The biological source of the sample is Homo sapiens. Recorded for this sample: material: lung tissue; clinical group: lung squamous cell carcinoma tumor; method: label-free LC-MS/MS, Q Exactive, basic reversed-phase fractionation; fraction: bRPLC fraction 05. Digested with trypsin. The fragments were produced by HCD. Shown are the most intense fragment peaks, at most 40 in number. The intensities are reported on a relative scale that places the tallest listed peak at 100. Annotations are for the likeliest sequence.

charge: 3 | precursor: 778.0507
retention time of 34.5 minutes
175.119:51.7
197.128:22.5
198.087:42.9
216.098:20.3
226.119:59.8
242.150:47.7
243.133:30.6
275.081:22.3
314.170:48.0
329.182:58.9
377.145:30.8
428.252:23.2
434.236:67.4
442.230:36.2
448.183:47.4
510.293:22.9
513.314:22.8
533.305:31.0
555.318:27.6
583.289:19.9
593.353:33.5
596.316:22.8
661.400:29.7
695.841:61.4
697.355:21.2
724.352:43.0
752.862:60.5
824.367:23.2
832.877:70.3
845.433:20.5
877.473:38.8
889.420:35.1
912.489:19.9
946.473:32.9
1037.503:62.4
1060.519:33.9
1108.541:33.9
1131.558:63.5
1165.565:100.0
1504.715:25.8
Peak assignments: 175.12 is y1, 226.12 is internal-PQ, 242.15 is b3, 243.13 is internal-LE, 275.08 is internal-C(cam)GG, 314.17 is internal-ALE, 434.24 is y4, 442.23 is b5, 533.31 is y5, 555.32 is b6, 583.29 is y11 2+, 661.40 is y6, 695.84 is y13 2+, 724.35 is y14 2+, 752.86 is y15 2+, 824.37 is y16-NH3 2+, 832.88 is y16 2+, 877.47 is y8, 889.42 is y17 2+, 1037.50 is y9, 1108.54 is y10, 1165.57 is y11, 1504.72 is y15
Match: GALEALLC(cam)GGPQGAC(cam)SEKVSATR 0.99
Modified residues: carbamidomethylation on C8 and carbamidomethylation on C15; Chemical formula: C95H162N30O34S2; Calculated monoisotopic mass: 2331.1311 Da; Share of listed intensity explained: 66%; Source protein: Marginal zone B- and B1-cell-specific protein (MZB1, Q8WU39); Organism: Homo sapiens; Measured neutral mass: 2331.130 Da; Order not shown by the fragments: G1-L3, E4-A5, P11-Q12, S16-E17, S20-T22